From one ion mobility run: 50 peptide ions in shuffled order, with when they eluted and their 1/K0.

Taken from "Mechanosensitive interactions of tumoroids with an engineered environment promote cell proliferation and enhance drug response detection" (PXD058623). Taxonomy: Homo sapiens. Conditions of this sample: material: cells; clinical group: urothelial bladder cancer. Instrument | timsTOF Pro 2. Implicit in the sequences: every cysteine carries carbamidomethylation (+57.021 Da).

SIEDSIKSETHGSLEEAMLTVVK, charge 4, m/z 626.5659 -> 1/K0 0.866, RT 36.0 min
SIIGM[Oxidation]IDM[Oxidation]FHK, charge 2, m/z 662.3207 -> 1/K0 0.947, RT 28.5 min
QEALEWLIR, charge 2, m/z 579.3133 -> 1/K0 0.871, RT 36.7 min
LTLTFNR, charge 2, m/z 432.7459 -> 1/K0 0.766, RT 25.3 min
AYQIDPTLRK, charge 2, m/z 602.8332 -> 1/K0 0.879, RT 15.9 min
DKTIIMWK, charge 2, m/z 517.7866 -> 1/K0 0.829, RT 24.0 min
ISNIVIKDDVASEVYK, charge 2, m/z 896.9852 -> 1/K0 1.091, RT 26.5 min
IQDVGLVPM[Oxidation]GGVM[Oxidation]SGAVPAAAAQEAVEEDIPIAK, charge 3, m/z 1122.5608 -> 1/K0 1.238, RT 38.5 min
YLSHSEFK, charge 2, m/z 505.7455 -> 1/K0 0.832, RT 9.8 min
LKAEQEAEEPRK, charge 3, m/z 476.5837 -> 1/K0 0.758, RT 6.2 min
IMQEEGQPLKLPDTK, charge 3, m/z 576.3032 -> 1/K0 0.868, RT 22.0 min
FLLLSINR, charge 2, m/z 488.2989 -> 1/K0 0.820, RT 35.5 min
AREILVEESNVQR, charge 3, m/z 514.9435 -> 1/K0 0.819, RT 14.9 min
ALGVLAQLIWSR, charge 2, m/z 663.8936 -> 1/K0 0.955, RT 42.2 min
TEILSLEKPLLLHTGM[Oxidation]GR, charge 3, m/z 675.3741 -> 1/K0 0.945, RT 30.8 min
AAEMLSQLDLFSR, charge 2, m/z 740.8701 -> 1/K0 0.990, RT 38.4 min
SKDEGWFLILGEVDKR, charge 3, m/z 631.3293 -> 1/K0 0.888, RT 37.1 min
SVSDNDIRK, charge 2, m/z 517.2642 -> 1/K0 0.797, RT 6.2 min
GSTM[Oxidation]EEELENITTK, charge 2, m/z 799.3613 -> 1/K0 0.993, RT 21.6 min
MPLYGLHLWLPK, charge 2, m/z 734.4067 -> 1/K0 1.037, RT 38.5 min
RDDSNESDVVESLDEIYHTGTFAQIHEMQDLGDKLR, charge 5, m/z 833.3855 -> 1/K0 1.007, RT 39.2 min
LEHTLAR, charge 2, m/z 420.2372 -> 1/K0 0.758, RT 7.1 min
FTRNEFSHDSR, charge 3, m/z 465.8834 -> 1/K0 0.761, RT 8.2 min
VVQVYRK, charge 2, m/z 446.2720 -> 1/K0 0.783, RT 7.5 min
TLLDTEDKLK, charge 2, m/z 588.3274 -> 1/K0 0.923, RT 18.1 min
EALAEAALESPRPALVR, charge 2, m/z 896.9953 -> 1/K0 1.168, RT 28.0 min
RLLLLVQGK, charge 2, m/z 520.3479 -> 1/K0 0.855, RT 24.8 min
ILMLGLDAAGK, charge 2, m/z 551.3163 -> 1/K0 0.878, RT 33.5 min
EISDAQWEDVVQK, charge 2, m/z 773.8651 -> 1/K0 0.996, RT 27.7 min
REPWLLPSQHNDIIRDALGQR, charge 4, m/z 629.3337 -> 1/K0 0.873, RT 32.4 min
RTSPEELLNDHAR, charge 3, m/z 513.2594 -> 1/K0 0.792, RT 15.0 min
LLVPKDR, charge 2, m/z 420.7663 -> 1/K0 0.817, RT 9.0 min
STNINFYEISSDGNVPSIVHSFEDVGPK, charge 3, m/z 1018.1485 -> 1/K0 1.021, RT 39.6 min
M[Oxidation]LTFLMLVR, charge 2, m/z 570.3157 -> 1/K0 0.861, RT 41.1 min
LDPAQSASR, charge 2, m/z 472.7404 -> 1/K0 0.787, RT 7.8 min
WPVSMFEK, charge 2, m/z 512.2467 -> 1/K0 0.822, RT 32.2 min
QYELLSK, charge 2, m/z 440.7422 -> 1/K0 0.798, RT 18.3 min
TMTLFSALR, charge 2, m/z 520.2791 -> 1/K0 0.826, RT 35.2 min
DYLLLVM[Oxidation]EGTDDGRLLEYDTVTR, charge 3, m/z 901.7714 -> 1/K0 1.085, RT 39.8 min
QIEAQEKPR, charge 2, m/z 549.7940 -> 1/K0 0.872, RT 5.8 min
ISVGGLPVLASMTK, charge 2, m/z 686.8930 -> 1/K0 0.960, RT 37.5 min
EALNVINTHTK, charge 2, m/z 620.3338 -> 1/K0 0.924, RT 14.3 min
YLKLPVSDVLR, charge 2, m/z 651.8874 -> 1/K0 0.948, RT 31.5 min
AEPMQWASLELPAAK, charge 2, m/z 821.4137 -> 1/K0 1.047, RT 36.0 min
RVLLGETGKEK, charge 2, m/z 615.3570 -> 1/K0 0.898, RT 8.2 min
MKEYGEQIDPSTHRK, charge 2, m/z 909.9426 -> 1/K0 1.055, RT 9.1 min
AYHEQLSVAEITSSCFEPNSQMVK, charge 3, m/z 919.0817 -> 1/K0 0.983, RT 37.0 min
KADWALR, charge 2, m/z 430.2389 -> 1/K0 0.754, RT 14.4 min
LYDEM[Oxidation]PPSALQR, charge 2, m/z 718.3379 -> 1/K0 0.946, RT 18.9 min
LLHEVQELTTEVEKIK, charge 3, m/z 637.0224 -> 1/K0 0.920, RT 33.2 min